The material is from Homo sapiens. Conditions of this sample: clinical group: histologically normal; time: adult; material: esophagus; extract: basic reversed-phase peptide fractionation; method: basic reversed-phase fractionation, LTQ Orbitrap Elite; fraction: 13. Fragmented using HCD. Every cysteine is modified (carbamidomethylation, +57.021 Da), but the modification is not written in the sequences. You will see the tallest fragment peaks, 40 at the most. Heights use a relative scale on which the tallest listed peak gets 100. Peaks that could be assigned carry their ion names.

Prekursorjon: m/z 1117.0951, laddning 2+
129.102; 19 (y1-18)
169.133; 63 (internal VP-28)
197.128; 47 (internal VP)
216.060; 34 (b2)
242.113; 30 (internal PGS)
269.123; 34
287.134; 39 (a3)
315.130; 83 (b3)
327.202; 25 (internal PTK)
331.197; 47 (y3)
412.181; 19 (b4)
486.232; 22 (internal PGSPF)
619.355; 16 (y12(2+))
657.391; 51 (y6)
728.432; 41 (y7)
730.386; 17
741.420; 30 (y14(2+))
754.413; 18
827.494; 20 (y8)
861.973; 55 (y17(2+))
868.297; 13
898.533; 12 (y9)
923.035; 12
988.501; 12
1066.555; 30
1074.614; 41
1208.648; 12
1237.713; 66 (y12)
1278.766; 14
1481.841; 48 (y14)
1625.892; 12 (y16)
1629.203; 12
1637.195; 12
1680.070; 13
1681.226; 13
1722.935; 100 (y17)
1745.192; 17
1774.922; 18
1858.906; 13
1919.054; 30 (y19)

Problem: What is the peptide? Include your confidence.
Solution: [Carbamyl]-DGVPVPGSPFPLEAVAPTKPSK - almost certain

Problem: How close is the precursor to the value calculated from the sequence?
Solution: The error is -1.5 ppm, given a calculated m/z of 1117.0968.